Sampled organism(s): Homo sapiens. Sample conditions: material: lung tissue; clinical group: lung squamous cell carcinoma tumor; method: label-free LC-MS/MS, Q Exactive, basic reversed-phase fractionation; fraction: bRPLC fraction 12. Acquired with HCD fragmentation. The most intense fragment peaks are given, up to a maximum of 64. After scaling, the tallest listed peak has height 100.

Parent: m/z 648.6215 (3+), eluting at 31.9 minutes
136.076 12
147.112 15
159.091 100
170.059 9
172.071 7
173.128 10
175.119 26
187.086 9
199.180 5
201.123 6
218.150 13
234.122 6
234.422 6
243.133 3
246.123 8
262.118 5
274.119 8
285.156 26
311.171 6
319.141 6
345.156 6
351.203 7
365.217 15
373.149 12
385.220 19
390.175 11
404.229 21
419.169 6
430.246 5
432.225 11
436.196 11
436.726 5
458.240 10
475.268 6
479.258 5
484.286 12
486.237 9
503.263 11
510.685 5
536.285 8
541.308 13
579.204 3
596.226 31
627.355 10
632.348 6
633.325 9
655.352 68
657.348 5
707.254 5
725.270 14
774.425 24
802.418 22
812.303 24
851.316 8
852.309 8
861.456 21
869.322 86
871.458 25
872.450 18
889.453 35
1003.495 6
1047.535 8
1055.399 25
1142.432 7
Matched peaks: {"175.12": "y1+", "436.20": "y3+", "596.23": "y4+", "725.27": "y5+", "812.30": "y6+", "869.32": "y7+", "1055.40": "y8+", "1142.43": "y9+", "385.22": "b3+", "484.29": "b4+", "541.31": "b5+", "655.35": "b6+", "802.42": "b7+", "889.45": "b8+", "419.17": "y3-NH3+", "579.20": "y4-NH3+", "707.25": "y5-H2O+", "851.32": "y7-H2O+", "627.36": "a6+", "774.43": "a7+", "861.46": "a8+", "172.07": "internal-GN", "234.12": "internal-NF-CO", "246.12": "internal-SW-CO", "262.12": "internal-NF", "274.12": "internal-SW", "319.14": "internal-GNF", "159.09": "W immonium"}
Sequences that fit: {"RLDVGNFSWGSEC[+57.0215]C[+57.0215]TR": "confident"}
Elemental formula: C80H122N26O27S2; Order not shown by the fragments: R1-D3, C14-T15